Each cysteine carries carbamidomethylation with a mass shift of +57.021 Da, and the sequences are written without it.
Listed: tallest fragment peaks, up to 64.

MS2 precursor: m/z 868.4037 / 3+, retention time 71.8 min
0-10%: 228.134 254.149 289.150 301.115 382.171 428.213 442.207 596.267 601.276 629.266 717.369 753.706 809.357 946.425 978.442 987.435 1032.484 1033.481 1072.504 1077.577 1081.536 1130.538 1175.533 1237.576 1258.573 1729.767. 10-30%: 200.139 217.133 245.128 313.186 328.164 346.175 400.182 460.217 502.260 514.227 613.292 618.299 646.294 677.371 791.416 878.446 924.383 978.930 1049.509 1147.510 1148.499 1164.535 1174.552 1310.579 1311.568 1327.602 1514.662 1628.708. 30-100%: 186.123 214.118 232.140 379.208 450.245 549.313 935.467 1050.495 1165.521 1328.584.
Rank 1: unassigned

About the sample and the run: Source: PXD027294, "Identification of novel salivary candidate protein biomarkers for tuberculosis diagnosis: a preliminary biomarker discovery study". The analysed material came from Homo sapiens. The proteins had been digested by trypsin. For these measurements the instrument was Q Exactive and fragmentation was done by HCD.